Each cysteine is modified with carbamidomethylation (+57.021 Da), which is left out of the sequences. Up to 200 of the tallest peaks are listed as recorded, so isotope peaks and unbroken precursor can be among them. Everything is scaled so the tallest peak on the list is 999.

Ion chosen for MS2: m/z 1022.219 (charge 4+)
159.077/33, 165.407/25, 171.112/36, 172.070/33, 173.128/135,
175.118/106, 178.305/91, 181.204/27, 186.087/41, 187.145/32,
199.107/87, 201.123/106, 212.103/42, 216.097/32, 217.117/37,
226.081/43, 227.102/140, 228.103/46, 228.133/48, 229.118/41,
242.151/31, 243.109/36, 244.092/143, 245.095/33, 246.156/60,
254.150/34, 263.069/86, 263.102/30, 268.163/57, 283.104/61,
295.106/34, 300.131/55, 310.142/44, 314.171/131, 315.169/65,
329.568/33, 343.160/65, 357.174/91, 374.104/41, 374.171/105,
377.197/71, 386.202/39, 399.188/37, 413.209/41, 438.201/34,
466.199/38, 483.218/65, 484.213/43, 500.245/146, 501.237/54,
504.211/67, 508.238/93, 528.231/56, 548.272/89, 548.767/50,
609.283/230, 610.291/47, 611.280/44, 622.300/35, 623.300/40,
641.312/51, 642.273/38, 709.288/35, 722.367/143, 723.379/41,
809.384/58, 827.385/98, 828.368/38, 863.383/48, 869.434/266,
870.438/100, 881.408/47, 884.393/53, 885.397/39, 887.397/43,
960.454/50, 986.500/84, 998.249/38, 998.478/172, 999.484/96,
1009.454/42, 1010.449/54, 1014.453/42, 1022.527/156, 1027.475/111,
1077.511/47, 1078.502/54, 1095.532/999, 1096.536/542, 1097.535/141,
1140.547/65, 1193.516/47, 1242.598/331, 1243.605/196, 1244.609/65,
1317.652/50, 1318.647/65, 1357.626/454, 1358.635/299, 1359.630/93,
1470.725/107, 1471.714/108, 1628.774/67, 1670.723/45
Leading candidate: SLGQNPTEAELQDM[Oxidation]INEVDADGNGTIDFPEFLTMMAR (99%)
Molecular formula: C172H269N45O64S3 | Calculated mass: 4084.8340 Da | Backbone bonds with an ion: 19 of 36 | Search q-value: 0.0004
Fragment ions: 175.118 y1, 246.156 y2, 377.197 y3, 508.238 y4, 609.283 y5, 722.367 y6, 869.434 y7, 998.478 y8, 1095.532 y9, 548.272 y9++, 1242.598 y10, 1357.626 y11, 1470.725 y12, 1628.774 y14, 201.123 b2, 386.202 b4, 500.245 b5, 827.385 b8, 1027.475 b10, 1140.547 b11, 1077.511 y9-H2O, 1078.502 y9-NH3, 483.218 b5-NH3, 809.384 b8-H2O, 881.408 b9-NH3, 1009.454 b10-H2O, 1010.449 b10-NH3, 173.128 a2, 159.077 int(GT), 171.112 int(LG), 172.070 int(GN), 186.087 int(GQ), 199.107 int(PT), 212.103 int(NP), 216.097 int(QD-CO), 227.102 int(PE), 228.133 int(IN), 229.118 int(EV), 242.151 int(LQ), 243.109 int(QN), 244.092 int(QD), 263.069 int(DM[Oxidation]), 263.102 int(DF), 300.131 int(GQN), 314.171 int(AEL), 343.160 int(NEV), 357.174 int(LQD), 374.171 int(FPE), 399.188 int(PTEA), 504.211 int(LQDM[Oxidation]), 528.231 int(PTEAE), 641.312 int(PTEAEL), 228.103 int(PE) isotope, 245.095 int(QD) isotope, 610.291 y5 isotope, 870.438 y7 isotope, 999.484 y8 isotope, 1096.536 y9 isotope, 1097.535 y9 2nd isotope, 1243.605 y10 isotope, 1244.609 y10 2nd isotope, 1358.635 y11 isotope, 1359.630 y11 2nd isotope

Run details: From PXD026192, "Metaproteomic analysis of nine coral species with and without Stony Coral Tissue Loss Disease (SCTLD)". The sample: organism: Meandrina meandrites; material: coral nubbin (tissue with skeleton). The digesting enzyme was trypsin. The data come from Orbitrap Fusion Lumos.